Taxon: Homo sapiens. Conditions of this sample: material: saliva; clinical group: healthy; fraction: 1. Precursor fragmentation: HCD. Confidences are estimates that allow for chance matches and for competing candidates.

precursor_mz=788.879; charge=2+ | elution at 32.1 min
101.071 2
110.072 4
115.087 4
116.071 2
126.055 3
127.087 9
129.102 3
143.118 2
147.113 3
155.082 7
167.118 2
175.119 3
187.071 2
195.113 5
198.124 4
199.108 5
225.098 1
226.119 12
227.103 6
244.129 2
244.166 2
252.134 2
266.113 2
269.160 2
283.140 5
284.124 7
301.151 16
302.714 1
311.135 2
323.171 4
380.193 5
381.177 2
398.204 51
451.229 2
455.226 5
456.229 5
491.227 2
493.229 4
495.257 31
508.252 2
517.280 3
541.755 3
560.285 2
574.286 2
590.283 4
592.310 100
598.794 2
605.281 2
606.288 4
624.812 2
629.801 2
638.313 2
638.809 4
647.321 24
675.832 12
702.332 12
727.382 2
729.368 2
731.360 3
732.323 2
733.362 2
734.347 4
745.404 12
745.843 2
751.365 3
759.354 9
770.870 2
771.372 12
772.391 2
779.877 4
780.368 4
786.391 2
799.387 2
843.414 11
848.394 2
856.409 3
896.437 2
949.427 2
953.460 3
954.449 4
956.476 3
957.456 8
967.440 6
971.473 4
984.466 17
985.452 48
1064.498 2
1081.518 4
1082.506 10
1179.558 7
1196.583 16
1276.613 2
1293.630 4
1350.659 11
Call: PQ[+0.9840]GPPQQGGHPPPPQG
Conf.: firm, 99%
Backbone bonds with an ion: 12 of 15
Neutral mass: 1575.743 Da
Order not shown by the fragments: P1-Q2, P5-Q6, P14-Q15
Ion assignments: 592.310 (y6), 398.204 (y4), 985.452 (b10), 495.257 (y5), 647.321 (y13^2), 1196.583 (y12), 301.151 (y3), 226.119 (int PQ), 675.832 (y14^2), 1350.659 (y14), 843.414 (y9), 1082.506 (b11), 127.087 (int GP-CO), 957.456 (a10), 284.124 (b3), 155.082 (int GP), 1179.558 (b12), 227.103 (b2), 967.440 (b10-H2O), 199.108 (a2), 283.140 (y3-H2O), 195.113 (int PP), 380.193 (y4-H2O), 110.072 (immonium H), 590.283 (b12^2), 971.473 (y10), 606.288 (b6), 1293.630 (y13), 638.809 (b13^2), 493.229 (b10^2), 779.877 (parent-H2O^2), 734.347 (b7), 954.449 (y10-NH3), 198.124 (int PQ-CO), 323.171 (int PPQ), 780.368 (parent-NH3^2), 751.365 (b15^2), 541.755 (b11^2), 517.280 (int PPPPQ), 598.794 (y12^2), 508.252 (int PPQQG), 605.281 (int PQQGGH), 848.394 (b9), 381.177 (b4), 1276.613 (b13), 167.118 (int PP-CO), 451.229 (int PPQQ), 101.071 (immonium Q), 629.801 (b13-H2O^2), 266.113 (b3-H2O), 786.391 (y8), 252.134 (int GPP), 729.368 (y7), 1064.498 (b11-H2O), 187.071 (y2-NH3)